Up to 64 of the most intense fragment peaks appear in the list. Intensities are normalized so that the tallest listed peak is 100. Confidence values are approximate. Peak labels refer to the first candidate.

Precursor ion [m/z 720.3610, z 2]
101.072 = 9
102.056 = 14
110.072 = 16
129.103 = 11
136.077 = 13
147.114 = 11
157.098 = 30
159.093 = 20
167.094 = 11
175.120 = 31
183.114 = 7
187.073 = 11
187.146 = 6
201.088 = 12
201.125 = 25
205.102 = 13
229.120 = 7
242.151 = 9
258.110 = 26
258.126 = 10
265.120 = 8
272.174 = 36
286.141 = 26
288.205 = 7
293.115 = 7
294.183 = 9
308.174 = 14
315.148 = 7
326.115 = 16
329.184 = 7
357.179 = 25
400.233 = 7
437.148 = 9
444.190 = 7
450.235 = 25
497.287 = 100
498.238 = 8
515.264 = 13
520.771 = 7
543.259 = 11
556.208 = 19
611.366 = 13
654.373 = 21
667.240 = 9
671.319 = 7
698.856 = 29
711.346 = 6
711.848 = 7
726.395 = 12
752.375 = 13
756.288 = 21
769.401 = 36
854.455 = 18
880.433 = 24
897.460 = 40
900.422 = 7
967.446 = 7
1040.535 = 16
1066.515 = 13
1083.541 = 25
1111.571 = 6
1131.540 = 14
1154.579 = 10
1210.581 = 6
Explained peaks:
175.120	y1+ +R
272.174	y2+ +P
400.233	y4+ +GA
497.287	y5+ +P
654.373	y6+ +R(cit)
769.401	y7+ +D
897.460	y8+ +Q
1083.541	y9+ +W
1154.579	y10+ +A
157.098	b2+ +VG
286.141	b3+ +E
357.179	b4+ +A
543.259	b5+ +W
671.319	b6+ +Q
752.375	y7-NH3+
880.433	y8-NH3+
1066.515	y9-NH3+
129.103	a2+
329.184	a4+
515.264	a5+
711.848	precursor-NH3++
187.073	GE internal
201.088	EA internal
258.110	GEA internal
258.126	AW internal
315.148	WQ internal
444.190	GEAW internal
101.072	imm Q
102.056	imm E
159.093	imm W
Likeliest peptide: VGEAWQDR(cit)PGAPR
Conf.: 0.99
Not ruled out: none found
Molecular formula: C62H94N20O20
Error: +8.4 ppm
Intensity explained: 60%
From protein: Zinc finger protein 185 (ZNF185, O15231)
Location: 483-495
Observed mass: 1438.707 Da
Order not fixed by the main ion series: V1-G2, G10-A11

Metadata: Taxonomy: Homo sapiens. Sample details: material: saliva; clinical group: healthy; fraction: 8. Cleaved with trypsin. Precursors were fragmented using HCD.